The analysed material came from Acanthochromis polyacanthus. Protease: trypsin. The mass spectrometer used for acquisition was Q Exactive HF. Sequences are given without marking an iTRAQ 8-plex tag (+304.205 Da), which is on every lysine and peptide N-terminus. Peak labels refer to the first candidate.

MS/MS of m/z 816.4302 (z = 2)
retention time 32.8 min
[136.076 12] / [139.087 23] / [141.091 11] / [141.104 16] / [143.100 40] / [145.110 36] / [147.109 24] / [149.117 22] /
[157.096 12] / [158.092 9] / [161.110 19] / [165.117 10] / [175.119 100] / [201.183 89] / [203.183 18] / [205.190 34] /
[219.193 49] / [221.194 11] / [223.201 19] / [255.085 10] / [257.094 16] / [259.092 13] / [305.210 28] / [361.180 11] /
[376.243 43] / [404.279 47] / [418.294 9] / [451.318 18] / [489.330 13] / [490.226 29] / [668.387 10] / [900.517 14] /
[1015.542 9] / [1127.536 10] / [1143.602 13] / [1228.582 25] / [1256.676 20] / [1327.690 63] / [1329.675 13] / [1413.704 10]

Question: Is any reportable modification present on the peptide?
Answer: The answer is no.

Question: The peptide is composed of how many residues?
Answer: 11 residues.

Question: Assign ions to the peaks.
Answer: y1 175.119 | y3 361.180 | y4 490.226 | y9 1127.536 | y10 1228.582 | b1 404.279 | b3 668.387 | y1-17 158.092 | Y immonium 136.076 | intact tag 305.210

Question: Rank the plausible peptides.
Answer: VTYLVFDEADR, 99%
Probably mixed in: ALQDELLQLER (2+, m/z 816.47): b2 489.330 | y7 900.517 | y8 1015.542 | y9 1143.602 | y10 1256.676